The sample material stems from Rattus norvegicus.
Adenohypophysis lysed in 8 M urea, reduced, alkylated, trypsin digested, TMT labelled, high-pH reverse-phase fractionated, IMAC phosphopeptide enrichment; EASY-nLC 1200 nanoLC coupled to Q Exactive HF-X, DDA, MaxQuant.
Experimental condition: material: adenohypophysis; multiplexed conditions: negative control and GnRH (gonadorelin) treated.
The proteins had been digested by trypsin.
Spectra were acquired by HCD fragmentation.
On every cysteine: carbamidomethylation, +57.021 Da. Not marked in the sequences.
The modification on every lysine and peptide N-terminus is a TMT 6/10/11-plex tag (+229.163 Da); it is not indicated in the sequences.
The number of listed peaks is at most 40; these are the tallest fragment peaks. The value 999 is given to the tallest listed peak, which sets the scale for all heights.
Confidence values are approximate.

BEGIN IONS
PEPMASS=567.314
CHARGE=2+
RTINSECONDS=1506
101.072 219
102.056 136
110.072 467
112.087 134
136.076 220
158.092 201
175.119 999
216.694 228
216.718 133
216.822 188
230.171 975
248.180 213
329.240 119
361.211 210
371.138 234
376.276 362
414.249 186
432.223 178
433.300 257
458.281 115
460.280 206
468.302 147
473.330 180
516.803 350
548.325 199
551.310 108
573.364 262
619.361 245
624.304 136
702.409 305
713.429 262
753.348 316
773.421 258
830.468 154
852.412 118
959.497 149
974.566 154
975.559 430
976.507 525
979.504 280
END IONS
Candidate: MVLEQER (very high, 99%)
Modifications: only the fixed ones | Calculated mass: 1132.6113 Da | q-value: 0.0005 | Organism: Rattus norvegicus | Precursor neutral mass: 1132.613 Da | Order not fixed by the main ion series: none
Matched peaks: immonium Q = 101.072, immonium E = 102.056, immonium R-NH3 = 112.087, y1-NH3+ = 158.092, y1+ = 175.119, cleaved tag = 230.171, b1+ = 361.211, y3+ = 432.223, b2+ = 460.280, b3+ = 573.364, b4+ = 702.409, y6+ = 773.421, b5+ = 830.468, b6+ = 959.497